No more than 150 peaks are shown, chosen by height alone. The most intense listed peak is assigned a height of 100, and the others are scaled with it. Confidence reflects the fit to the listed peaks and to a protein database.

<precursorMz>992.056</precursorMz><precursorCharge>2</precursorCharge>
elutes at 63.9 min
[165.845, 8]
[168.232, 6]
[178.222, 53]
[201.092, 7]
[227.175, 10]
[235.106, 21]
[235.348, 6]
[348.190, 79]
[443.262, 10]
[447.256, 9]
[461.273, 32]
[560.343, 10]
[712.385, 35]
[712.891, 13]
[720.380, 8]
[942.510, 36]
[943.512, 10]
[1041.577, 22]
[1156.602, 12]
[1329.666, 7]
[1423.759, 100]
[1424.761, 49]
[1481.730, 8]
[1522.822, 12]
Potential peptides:
1. SFILVPGIDVPFHSSVLR (90%)
Share of listed intensity explained: 80%; Cleavages seen: 7 of 17; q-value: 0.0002; Protein's organism: Mycolicibacterium smegmatis; Residues whose order the peaks leave open: S1-F2, P6-I8, P11-R18
Fragment assignments: y8 at 942.510; y9 +V at 1041.577; y10 +D at 1156.602; y13 +PGI at 1423.759; y13^2 at 712.385; y14 +V at 1522.822; b2 +SF at 235.106; b3 +I at 348.190; b4 +L at 461.273; b5 +V at 560.343; b4-H2O at 443.262; int. IL at 227.175; y13^2+i at 712.891; y8+i at 943.512; y13+i at 1424.761

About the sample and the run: The origin of the sample is Mycolicibacterium smegmatis. FLAG pull-downs were used to find interaction partners of the essential transcription factor CarD and of ApeB in Mycobacterium smegmatis. Eluates from CarD-FLAG, ApeB-FLAG and untagged wild-type strains were analysed at exponential and stationary growth phase, one run each. Sample details: material: cells; genotype: CarD-FLAG; treatment: anhydrotetracycline induction; dose: 1 ng/mL anhydrotetracycline; time: exponential phase (6 h); medium: Middlebrook 7H9 with 0.2% glycerol and 0.05% Tween 80; extract: anti-FLAG immunoprecipitation eluate. enzyme=trypsin. Instrument: Orbitrap Fusion Lumos, HCD.